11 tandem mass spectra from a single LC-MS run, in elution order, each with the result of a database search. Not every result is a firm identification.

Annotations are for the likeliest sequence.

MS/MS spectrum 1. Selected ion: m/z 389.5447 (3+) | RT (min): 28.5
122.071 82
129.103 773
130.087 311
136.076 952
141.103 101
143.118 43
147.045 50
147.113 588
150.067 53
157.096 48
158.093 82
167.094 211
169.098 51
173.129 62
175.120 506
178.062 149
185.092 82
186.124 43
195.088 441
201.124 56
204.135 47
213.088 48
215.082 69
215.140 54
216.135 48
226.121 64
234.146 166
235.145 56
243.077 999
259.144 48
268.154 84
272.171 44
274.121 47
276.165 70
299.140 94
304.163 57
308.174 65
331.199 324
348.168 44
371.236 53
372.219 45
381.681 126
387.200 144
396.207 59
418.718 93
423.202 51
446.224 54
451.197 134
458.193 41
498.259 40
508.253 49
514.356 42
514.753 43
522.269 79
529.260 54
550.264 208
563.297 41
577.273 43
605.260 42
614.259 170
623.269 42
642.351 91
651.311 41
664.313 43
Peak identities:
* 129.103 = y1-H2O
* 130.087 = y1-NH3
* 147.113 = y1
* 157.096 = y3-H2O^2+
* 167.094 = a2
* 195.088 = b2
* 216.135 = y2-H2O
* 234.146 = y2
* 308.174 = b3
* 331.199 = y3
* 418.718 = b7^2+
* 423.202 = b4
* 446.224 = y4
* 529.260 = int. DK[Carbamidomethyl]LD
Likeliest peptide: GHLDK[Carbamidomethyl]LDPSK
Estimated confidence: 70%
Observed mass: 1165.612 Da

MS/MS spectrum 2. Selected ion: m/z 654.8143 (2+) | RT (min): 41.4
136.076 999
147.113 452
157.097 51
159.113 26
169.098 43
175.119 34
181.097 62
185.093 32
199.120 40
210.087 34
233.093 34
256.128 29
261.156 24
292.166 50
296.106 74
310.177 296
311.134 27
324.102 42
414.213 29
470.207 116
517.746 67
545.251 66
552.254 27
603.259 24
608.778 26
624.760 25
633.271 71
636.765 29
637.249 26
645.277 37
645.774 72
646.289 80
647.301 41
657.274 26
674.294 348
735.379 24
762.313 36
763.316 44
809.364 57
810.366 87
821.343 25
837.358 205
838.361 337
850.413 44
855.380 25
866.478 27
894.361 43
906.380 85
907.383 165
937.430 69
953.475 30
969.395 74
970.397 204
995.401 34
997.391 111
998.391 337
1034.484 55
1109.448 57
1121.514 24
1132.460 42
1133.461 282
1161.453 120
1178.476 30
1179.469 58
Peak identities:
* 147.113 = y1
* 159.113 = a2
* 169.098 = b2-H2O
* 256.128 = b3-H2O
* 517.746 = y9^2+
* 552.254 = y10-H2O^2+
* 674.294 = b7
* 735.379 = y6
* 937.430 = y8
* 1034.484 = y9
* 1121.514 = y10
Likeliest peptide: VSSPSDTEMQVK at M+1
Estimated confidence: 99%
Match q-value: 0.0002; Observed mass: 1307.614 Da (M+1 peak); Order not fixed by the main ion series: V1-S2, S5-D6, E8-V11

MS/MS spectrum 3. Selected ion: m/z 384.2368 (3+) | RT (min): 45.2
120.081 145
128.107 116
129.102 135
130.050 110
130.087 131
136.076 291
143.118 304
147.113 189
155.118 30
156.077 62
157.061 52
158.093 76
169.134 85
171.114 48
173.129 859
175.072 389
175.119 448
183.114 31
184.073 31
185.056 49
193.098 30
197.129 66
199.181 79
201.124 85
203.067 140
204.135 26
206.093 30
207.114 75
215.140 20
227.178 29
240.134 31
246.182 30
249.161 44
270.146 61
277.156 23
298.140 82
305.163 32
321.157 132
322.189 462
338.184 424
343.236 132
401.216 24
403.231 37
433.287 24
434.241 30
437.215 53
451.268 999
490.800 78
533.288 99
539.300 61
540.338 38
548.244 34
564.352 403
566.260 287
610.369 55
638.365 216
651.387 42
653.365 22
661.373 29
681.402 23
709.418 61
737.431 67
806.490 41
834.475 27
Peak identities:
* 129.102 = y1-H2O
* 130.087 = y1-NH3
* 143.118 = a2
* 147.113 = y1
* 171.114 = b2
* 246.182 = y2
* 343.236 = y3
* 433.287 = y8^2+
* 490.800 = y9^2+
* 539.300 = b5
* 540.338 = y10^2+
* 610.369 = a6
* 638.365 = b6
Likeliest peptide: AVDRPVAVPVK
Estimated confidence: 95%
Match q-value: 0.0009; Observed mass: 1149.689 Da; Order not fixed by the main ion series: R4-P5, A7-V8

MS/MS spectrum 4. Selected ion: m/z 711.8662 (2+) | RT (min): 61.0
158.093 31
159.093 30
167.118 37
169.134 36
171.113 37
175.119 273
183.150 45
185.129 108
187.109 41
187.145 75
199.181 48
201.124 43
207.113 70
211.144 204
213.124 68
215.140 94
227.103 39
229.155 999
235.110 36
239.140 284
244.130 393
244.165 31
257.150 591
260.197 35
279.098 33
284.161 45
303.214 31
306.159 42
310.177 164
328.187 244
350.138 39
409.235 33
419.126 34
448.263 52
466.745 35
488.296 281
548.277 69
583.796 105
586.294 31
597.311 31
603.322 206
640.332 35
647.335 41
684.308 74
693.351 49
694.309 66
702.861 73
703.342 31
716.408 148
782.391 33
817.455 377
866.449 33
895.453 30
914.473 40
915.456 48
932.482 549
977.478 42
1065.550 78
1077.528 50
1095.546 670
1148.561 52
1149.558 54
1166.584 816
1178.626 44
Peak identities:
* 158.093 = y1-NH3
* 175.119 = y1
* 185.129 = int. LA
* 187.145 = int. TL-CO
* 207.113 = int. AY-CO
* 215.140 = int. TL
* 229.155 = a2
* 235.110 = int. AY
* 239.140 = b2-H2O
* 257.150 = b2
* 279.098 = int. YD
* 303.214 = y2
* 310.177 = b3-H2O
* 328.187 = b3
* 350.138 = int. AYD
* 409.235 = y7^2+
* 466.745 = y8^2+
* 488.296 = y4
* 548.277 = y9^2+
* 583.796 = y10^2+
* 586.294 = y5-NH3
* 603.322 = y5
* 640.332 = y11^2+
* 702.861 = prec-H2O^2+
* 716.408 = y6
* 817.455 = y7
* 914.473 = y8-H2O
* 915.456 = y8-NH3
* 932.482 = y8
* 1077.528 = y9-H2O
* 1095.546 = y9
* 1149.558 = y10-NH3
* 1166.584 = y10
Likeliest peptide: [Acetyl]-TLAYDTLDANKR
Estimated confidence: 70%
Observed mass: 1421.718 Da

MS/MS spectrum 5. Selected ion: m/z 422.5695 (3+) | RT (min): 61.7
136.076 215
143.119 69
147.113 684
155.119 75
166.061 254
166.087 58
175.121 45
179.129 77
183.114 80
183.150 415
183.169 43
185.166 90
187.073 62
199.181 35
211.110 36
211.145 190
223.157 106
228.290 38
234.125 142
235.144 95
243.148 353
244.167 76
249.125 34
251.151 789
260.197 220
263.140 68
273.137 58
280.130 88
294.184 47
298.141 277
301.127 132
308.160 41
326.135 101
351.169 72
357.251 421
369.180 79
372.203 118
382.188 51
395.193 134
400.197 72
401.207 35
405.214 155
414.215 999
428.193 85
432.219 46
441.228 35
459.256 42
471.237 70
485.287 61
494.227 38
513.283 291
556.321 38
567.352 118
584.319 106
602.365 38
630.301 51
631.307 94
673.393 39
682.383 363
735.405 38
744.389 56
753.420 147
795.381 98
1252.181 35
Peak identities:
* 136.076 = Imm-Y
* 147.113 = y1
* 179.129 = y3^2+
* 183.114 = int. N[Ammonia-loss]I-CO
* 183.150 = int. IP-CO
* 187.073 = int. AD
* 211.110 = int. N[Ammonia-loss]I
* 211.145 = int. IP
* 223.157 = a2
* 235.144 = int. YV-CO
* 251.151 = b2
* 260.197 = y2
* 263.140 = int. YV
* 308.160 = int. N[Ammonia-loss]IP
* 326.135 = int. DN[Ammonia-loss]I
* 357.251 = y3
* 400.197 = int. HYV
* 414.215 = b3
* 471.237 = int. HYVA
* 485.287 = a4
* 513.283 = b4
* 567.352 = y5
* 584.319 = b5
* 682.383 = y6
* 735.405 = y7-H2O
* 753.420 = y7
Likeliest peptide: IHYVADN[Ammonia-loss]IPIK
Estimated confidence: 70%
Observed mass: 1264.687 Da

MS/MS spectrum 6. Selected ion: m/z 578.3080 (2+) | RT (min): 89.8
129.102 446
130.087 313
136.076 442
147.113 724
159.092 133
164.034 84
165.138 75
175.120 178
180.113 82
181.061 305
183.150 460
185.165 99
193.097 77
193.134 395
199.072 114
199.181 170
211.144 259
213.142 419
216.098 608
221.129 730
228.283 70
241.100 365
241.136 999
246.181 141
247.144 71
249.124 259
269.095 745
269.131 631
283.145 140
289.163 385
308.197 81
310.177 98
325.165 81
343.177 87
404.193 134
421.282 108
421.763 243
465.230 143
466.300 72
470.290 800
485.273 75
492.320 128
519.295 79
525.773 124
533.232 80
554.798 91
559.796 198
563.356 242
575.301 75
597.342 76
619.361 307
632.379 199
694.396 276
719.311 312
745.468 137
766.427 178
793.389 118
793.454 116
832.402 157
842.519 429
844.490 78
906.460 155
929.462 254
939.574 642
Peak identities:
* 159.092 = Imm-W
* 175.120 = y1
* 199.181 = a2
* 289.163 = y2
* 404.193 = y3
* 465.230 = y7^2+
* 533.232 = y4
* 719.311 = y5
* 832.402 = y6
* 929.462 = y7
Likeliest peptide: LIPLWEN[Deamidated]NR
Estimated confidence: 85%
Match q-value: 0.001; Observed mass: 1154.601 Da; Order not fixed by the main ion series: none

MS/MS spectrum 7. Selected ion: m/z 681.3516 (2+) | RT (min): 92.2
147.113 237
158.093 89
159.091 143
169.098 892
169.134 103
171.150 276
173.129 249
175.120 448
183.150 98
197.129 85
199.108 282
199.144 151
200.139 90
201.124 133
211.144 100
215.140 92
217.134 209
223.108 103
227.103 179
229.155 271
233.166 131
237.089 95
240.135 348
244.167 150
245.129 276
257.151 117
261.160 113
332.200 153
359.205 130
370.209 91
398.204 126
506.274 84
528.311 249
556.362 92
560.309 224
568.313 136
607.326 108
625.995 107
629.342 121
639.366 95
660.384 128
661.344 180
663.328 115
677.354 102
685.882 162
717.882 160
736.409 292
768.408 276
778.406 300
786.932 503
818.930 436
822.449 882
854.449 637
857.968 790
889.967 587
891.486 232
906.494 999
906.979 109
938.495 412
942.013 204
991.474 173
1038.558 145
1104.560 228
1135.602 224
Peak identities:
* 147.113 = y1
* 199.108 = a2
* 227.103 = b2
* 568.313 = y11^2+
* 677.354 = y7
* 768.408 = b7-H2O
* 778.406 = y8
* 891.486 = y9
* 1038.558 = y10
* 1135.602 = y11
Likeliest peptide: PEPFITTTAAGEK
Estimated confidence: 85%
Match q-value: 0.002; Observed mass: 1360.689 Da; Order not fixed by the main ion series: P1-E2, T7-E12

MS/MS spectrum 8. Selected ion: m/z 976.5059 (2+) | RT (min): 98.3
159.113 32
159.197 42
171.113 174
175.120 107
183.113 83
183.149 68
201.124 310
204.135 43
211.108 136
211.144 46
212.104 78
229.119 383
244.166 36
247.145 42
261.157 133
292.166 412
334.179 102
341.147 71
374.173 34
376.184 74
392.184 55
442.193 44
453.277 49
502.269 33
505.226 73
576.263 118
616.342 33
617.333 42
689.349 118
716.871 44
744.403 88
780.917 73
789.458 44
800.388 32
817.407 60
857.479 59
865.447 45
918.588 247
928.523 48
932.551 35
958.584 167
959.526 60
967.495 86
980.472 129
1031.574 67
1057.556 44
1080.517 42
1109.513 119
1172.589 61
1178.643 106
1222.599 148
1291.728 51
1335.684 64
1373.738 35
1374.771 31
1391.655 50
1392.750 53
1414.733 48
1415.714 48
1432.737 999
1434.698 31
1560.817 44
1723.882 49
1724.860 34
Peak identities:
* 183.149 = int. PI-CO
* 201.124 = a2
* 204.135 = y2
* 211.108 = b2-H2O
* 211.144 = int. PI
* 229.119 = b2
* 261.157 = y3
* 292.166 = int. YK
* 374.173 = b3-H2O
* 376.184 = y4
* 392.184 = b3
* 502.269 = b4-H2O
* 505.226 = y5
* 576.263 = y6
* 617.333 = b5
* 689.349 = y7
* 716.871 = y13^2+
* 780.917 = y14^2+
* 800.388 = y8-NH3
* 817.407 = y8
* 967.495 = prec-H2O^2+
* 980.472 = y9
* 1109.513 = y10
* 1222.599 = y11
* 1335.684 = y12
* 1414.733 = y13-H2O
* 1415.714 = y13-NH3
* 1432.737 = y13
* 1723.882 = y15
Likeliest peptide: [Formyl]-SIYKPILEYQLAEDGGK
Estimated confidence: 85%
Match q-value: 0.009; Observed mass: 1950.997 Da; Order not fixed by the main ion series: S1-I2, G16-K17

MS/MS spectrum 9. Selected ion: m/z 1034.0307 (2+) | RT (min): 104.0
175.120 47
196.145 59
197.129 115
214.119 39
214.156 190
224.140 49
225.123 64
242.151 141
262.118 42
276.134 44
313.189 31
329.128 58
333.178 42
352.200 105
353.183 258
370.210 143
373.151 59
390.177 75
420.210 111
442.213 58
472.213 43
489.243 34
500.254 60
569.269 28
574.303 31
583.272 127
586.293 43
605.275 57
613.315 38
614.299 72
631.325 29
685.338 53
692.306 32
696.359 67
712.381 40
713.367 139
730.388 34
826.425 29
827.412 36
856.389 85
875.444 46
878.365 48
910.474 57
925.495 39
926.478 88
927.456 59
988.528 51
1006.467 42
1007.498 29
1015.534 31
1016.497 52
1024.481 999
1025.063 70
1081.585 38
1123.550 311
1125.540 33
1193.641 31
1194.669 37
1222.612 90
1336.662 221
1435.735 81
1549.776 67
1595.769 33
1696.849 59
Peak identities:
* 197.129 = int. VP
* 214.119 = int. NV
* 214.156 = a2
* 224.140 = b2-H2O
* 225.123 = b2-NH3
* 242.151 = b2
* 262.118 = int. FN
* 276.134 = int. QF
* 313.189 = int. VNV
* 329.128 = int. PAC[Carbamidomethyl]
* 333.178 = y3
* 352.200 = b3-H2O
* 353.183 = b3-NH3
* 370.210 = b3
* 390.177 = int. QFN
* 420.210 = y4
* 442.213 = int. PAC[Carbamidomethyl]L
* 500.254 = b4-NH3
* 583.272 = y5
* 605.275 = int. PAC[Carbamidomethyl]LY
* 613.315 = b5-H2O
* 614.299 = b5-NH3
* 631.325 = b5
* 692.306 = int. PAC[Carbamidomethyl]LYS
* 696.359 = y6
* 712.381 = b6-H2O
* 713.367 = b6-NH3
* 730.388 = b6
* 826.425 = b7-H2O
* 827.412 = b7-NH3
* 856.389 = y7
* 925.495 = b8-H2O
* 926.478 = b8-NH3
* 1006.467 = y9-H2O
* 1024.481 = y9
* 1123.550 = y10
* 1193.641 = b11-NH3
* 1222.612 = y11
* 1336.662 = y12
* 1435.735 = y13
* 1549.776 = y14
* 1696.849 = y15
Likeliest peptide: QIQFNVNVVPAC[Carbamidomethyl]LYSGEK at M+1
Estimated confidence: 99%
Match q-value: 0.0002; Observed mass: 2066.047 Da (M+1 peak); Order not fixed by the main ion series: Q1-I2, P10-A11, G16-K18

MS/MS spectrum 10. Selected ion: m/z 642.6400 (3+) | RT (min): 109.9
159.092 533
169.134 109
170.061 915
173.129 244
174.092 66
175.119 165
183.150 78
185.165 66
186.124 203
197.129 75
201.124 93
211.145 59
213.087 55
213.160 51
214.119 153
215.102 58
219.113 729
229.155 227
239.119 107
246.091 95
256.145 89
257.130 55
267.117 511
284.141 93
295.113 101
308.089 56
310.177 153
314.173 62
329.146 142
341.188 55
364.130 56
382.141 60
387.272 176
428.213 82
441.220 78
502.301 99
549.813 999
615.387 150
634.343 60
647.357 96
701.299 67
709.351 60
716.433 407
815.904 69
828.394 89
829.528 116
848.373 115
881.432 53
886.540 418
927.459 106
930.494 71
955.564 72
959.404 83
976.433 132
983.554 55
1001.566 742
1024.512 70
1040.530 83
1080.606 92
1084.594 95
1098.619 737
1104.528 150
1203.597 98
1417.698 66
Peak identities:
* 267.117 = a2
* 295.113 = b2
* 310.177 = y2
* 441.220 = y3
* 701.299 = y5
* 709.351 = y11^2+
* 815.904 = y13^2+
* 848.373 = y6
* 881.432 = y14^2+
* 959.404 = y7-NH3
* 976.433 = y7
* 1104.528 = y8
* 1203.597 = y9
* 1417.698 = y11
Likeliest peptide: YMNVDVVKQFMEMYK at M+1
Estimated confidence: 99%
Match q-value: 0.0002; Observed mass: 1924.898 Da (M+1 peak); Order not fixed by the main ion series: N3-V4, D5-V6, M11-E12, Y14-K15

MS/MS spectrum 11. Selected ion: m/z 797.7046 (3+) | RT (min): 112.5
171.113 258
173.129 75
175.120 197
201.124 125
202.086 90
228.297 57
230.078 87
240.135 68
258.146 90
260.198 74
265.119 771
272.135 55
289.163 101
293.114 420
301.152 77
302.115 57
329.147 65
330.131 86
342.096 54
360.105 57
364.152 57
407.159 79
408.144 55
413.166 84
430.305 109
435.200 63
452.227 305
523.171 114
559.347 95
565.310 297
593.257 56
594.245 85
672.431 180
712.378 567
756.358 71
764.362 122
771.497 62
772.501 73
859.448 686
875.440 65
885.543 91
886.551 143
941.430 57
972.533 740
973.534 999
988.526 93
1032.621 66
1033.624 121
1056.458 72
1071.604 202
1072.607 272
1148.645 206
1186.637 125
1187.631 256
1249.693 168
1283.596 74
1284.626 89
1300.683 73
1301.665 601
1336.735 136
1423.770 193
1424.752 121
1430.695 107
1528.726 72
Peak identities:
* 173.129 = a2
* 201.124 = b2
* 258.146 = y2-H2O
* 756.358 = y6
* 764.362 = y13^2+
* 941.430 = y8
* 1056.458 = y9
* 1283.596 = y11
Likeliest peptide: VTFDWVDPFNLDGQLHDDEK at M+1
Estimated confidence: 85%
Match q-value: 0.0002; Observed mass: 2390.092 Da (M+1 peak); Order not fixed by the main ion series: V1-T2, F3-D7, P8-F9, N10-L11, G13-Q14, L15-K20

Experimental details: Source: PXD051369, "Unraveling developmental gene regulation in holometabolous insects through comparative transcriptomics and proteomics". Sample source (organism): Bombyx mori. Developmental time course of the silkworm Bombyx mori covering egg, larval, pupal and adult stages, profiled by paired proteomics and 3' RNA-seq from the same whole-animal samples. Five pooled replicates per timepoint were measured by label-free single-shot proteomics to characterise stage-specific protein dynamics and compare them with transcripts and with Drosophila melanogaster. Conditions of this sample: material: whole animal; time: pupa, day 3 post-pupation; stage: pupa. Proteolytic enzyme: trypsin. Acquired on Orbitrap Exploris 480 with HCD.